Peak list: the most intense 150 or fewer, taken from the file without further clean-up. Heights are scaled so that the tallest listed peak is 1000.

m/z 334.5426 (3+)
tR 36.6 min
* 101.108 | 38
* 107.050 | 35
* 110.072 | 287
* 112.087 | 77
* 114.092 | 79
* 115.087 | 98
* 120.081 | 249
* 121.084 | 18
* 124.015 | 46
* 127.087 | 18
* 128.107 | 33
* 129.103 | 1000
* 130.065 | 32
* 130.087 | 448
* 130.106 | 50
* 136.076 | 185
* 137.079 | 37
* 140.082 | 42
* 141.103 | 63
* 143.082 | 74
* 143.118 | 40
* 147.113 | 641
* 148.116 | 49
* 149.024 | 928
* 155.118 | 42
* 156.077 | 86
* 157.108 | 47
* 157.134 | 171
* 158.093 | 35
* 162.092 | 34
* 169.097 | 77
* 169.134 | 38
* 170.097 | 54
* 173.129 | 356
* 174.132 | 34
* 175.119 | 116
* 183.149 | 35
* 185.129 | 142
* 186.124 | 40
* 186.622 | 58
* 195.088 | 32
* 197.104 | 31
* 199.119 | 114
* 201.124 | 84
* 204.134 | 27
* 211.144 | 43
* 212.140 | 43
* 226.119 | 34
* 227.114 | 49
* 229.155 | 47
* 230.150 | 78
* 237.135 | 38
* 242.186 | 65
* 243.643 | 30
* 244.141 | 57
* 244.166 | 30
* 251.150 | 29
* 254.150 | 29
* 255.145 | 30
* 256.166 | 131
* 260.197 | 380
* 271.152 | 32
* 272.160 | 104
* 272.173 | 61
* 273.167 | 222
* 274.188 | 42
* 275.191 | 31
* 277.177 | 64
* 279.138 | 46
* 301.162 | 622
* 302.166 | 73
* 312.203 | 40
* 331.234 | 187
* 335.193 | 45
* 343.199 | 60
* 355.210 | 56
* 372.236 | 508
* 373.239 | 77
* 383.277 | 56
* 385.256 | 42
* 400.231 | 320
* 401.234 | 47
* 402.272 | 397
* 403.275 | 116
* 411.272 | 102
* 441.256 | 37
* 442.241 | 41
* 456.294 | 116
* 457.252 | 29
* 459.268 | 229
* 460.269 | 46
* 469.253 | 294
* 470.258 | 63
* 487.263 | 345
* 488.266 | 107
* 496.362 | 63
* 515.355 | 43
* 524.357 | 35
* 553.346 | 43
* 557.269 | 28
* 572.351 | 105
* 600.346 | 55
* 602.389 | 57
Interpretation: RSGVSLAALK (0.99)
Mods: none
Error: +3.0 ppm
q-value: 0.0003
Peptide ends: one end was not made by the enzyme
Order taken from the database: R1-S2
Ion assignments:
y1 +K 147.113
y2 +L 260.197
y3 +A 331.234
y4 +A 402.272
y5 +L 515.355
y6 +S 602.389
b2 +RS 244.141
b3 +G 301.162
b4 +V 400.231
b5 +S 487.263
b6 +L 600.346
y1-H2O 129.103
y1-NH3 130.087
y2-H2O 242.186
b2-NH3 227.114
b5-H2O 469.253
a3 273.167
a4 372.236
a5 459.268
a6 572.351
internal SLA-H2O 254.150
internal LAA 256.166
internal SLA 272.160
internal SLAA 343.199
imm. K 101.108
imm. R-NH3 112.087
y1-H2O isotope 130.106
y1 isotope 148.116
b3 isotope 302.166
a4 isotope 373.239
b4 isotope 401.234
y4 isotope 403.275
a5 isotope 460.269
b5-H2O isotope 470.258
b5 isotope 488.266

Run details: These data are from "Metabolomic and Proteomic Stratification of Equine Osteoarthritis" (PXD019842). The sample derives from Equus caballus. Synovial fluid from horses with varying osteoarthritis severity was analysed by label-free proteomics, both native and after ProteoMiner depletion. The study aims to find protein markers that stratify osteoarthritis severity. The sample: material: synovial fluid; extract: ProteoMiner depleted. Proteolysis was carried out with trypsin. The instrument in this experiment was Q Exactive.